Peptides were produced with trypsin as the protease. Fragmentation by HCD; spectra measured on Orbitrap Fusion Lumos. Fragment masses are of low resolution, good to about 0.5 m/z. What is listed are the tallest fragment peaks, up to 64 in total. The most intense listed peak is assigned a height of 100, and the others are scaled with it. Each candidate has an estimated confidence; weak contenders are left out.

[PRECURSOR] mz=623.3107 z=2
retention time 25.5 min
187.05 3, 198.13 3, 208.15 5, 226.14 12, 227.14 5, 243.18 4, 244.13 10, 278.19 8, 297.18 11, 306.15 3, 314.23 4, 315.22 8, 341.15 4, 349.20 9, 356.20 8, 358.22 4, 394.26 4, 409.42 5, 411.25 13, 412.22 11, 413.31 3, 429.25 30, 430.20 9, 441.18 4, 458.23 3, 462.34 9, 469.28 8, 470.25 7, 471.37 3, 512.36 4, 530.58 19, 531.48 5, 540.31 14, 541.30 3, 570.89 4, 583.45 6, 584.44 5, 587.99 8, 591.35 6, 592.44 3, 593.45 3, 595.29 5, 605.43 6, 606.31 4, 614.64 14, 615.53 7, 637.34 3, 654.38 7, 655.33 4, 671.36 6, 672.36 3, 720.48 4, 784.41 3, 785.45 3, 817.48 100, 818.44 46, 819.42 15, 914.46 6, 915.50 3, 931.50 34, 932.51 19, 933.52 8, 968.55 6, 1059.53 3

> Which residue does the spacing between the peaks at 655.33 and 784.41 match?
The residue matching the gap of 129.08 is glutamate (E), residue mass 129.04.

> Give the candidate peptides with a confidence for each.
  ADKNPEELAMK: 99%

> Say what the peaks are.
278.19: y2, 349.20: y3, 462.34: y4, 591.35: y5, 720.48: y6, 817.48: y7, 931.50: y8, 1059.53: y9, 530.58: y9++, 187.05: b2, 315.22: b3, 429.25: b4, 655.33: b6, 784.41: b7, 968.55: b9, 914.46: y8-NH3, 297.18: b3-H2O, 411.25: b4-H2O, 637.34: b6-H2O, 614.64: prec-H2O++, 430.20: b4 M+1, 592.44: y5 M+1, 818.44: y7 M+1, 915.50: y8-NH3 M+1, 932.51: y8 M+1

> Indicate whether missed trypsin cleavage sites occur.
1 missed: after K3.